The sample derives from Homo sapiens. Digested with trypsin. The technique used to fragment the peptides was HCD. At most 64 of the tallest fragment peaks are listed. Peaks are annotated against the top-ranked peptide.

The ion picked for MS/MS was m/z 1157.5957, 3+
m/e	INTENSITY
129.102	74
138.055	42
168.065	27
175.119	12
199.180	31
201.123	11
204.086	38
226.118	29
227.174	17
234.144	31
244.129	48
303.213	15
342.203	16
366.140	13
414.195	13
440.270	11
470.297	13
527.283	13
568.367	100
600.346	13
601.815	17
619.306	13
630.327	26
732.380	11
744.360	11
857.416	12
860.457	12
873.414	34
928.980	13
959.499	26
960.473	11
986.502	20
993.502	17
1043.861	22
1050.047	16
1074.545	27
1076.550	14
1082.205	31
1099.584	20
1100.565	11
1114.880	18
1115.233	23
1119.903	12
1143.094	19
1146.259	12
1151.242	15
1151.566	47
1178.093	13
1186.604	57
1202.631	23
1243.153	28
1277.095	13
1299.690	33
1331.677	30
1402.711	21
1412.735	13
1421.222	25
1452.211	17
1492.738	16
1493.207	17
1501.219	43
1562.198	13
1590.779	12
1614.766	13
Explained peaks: 129.102 [y(1)-H2O], 199.180 [a(2)], 201.123 [int(LS)], 227.174 [b(2)], 244.129 [int(DK)], 303.213 [y(2)], 342.203 [b(3)], 470.297 [b(4)], 568.367 [y(4)], 601.815 [y(9)++], 630.327 [b(5)], 744.360 [b(6)], 873.414 [b(7)], 928.980 [y(15)++], 959.499 [y(7)], 986.502 [b(8)], 993.502 [y(16)++], 1043.861 [y(25)+++], 1050.047 [y(17)++], 1074.545 [y(8)], 1082.205 [y(26)+++], 1099.584 [b(9)], 1119.903 [y(27)+++], 1143.094 [y(18)++], 1178.093 [y(19)-NH3++], 1186.604 [b(10)], 1202.631 [y(9)], 1243.153 [y(20)++], 1299.690 [y(21)++], 1331.677 [y(10)], 1402.711 [y(11)], 1412.735 [y(23)-NH3++], 1421.222 [y(23)++], 1452.211 [b(24)++], 1492.738 [y(24)-NH3++], 1501.219 [y(24)++]
Likeliest peptide: ILDKC(cam)NELLSWLEVNQLAEKDEFDHKRK (confidence 0.99)
Modifications: carbamidomethylation on C5 | Monoisotopic mass: 3469.7664 Da | Precursor error: -0.3 ppm | Backbone bonds with an ion: 20 of 27 | Protein's organism: Homo sapiens | Precursor neutral mass: 3469.765 Da